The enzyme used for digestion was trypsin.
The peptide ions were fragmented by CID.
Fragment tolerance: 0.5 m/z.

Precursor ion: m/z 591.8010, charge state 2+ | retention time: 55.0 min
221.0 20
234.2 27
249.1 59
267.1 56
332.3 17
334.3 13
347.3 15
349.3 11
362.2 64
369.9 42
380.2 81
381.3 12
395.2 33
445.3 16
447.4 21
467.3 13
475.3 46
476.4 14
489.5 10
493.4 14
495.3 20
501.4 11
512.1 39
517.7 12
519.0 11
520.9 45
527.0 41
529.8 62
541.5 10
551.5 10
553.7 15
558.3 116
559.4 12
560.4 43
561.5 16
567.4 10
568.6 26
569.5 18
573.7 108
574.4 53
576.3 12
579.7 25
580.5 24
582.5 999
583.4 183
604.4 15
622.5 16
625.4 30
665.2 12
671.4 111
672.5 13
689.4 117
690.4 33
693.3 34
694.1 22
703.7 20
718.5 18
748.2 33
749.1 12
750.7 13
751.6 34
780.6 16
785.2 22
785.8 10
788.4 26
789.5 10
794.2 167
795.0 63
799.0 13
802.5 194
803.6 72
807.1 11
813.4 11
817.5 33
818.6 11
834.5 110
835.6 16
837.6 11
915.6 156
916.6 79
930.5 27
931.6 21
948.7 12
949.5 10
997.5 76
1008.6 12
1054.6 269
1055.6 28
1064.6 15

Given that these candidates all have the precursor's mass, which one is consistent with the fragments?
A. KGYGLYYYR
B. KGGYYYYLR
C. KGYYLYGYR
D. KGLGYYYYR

The answer is KGYYLYGYR, option C. Count the b and y ions that match: 8 for A, 4 for B, 11 for C and 6 for D.

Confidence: secure, 99%
Peak identities: 395.2: y3, 495.3: b4-NH3, 558.3: y4, 559.4: y4 isotope, 582.5: precursor-H2O 2+, 625.4: b5, 671.4: y5, 672.5: y5 isotope, 788.4: b6, 789.5: b6 isotope, 834.5: y6, 835.6: y6 isotope, 997.5: y7, 1054.6: y8, 1055.6: y8 isotope